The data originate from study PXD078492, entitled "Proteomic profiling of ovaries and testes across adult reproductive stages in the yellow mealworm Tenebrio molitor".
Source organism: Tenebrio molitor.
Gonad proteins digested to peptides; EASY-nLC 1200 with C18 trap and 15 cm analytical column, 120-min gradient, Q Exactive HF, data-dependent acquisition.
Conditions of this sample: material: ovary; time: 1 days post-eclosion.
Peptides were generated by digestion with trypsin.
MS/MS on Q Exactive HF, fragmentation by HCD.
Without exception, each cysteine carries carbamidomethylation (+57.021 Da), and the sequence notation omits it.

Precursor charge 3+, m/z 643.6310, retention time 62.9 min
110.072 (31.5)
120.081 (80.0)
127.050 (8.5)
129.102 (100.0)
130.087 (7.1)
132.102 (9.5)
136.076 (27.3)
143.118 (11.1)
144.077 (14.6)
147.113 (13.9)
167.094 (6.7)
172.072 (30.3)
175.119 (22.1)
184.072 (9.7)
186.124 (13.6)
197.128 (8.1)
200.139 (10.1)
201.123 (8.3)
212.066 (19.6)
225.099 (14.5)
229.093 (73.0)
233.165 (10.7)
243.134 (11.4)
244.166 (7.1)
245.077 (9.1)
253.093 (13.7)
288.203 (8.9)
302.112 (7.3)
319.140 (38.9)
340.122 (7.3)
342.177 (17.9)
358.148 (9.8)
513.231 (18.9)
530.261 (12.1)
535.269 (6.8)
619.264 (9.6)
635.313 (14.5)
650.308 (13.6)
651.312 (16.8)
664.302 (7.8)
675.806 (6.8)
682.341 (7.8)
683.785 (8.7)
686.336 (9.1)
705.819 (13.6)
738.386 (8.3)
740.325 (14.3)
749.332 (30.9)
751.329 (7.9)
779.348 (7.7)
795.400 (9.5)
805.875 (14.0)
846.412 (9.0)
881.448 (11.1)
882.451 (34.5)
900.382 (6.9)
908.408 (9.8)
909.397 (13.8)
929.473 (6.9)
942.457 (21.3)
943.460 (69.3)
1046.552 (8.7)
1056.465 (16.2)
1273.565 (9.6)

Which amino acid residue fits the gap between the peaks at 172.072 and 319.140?
They sit 147.068 apart, and that matches phenylalanine (F) (residue mass 147.068).

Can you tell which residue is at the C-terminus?
Leucine or isoleucine, i.e. L/I.

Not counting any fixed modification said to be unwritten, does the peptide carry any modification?
No modification to report.

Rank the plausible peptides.
- NGFISHDEFSGPKHDEL | 99%

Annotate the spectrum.
- immonium H, 110.072
- immonium F, 120.081
- y1, 132.102
- a2, 144.077
- b2, 172.072
- y2-H2O, 243.134
- b3-NH3, 302.112
- b3, 319.140
- int(SHD), 340.122
- y4, 513.231
- y12²⁺, 705.819
- y6, 738.386
- y13-H2O²⁺, 740.325
- y13²⁺, 749.332
- y7, 795.400
- y14²⁺, 805.875
- b8, 900.382
- y11, 1273.565
Another precursor seems to contribute: NNIPYFETSAK, charge 2, m/z 642.32; its peaks: y1 147.113, b2 229.093, b3 342.177, y5 535.269, y6 682.341, y8 942.457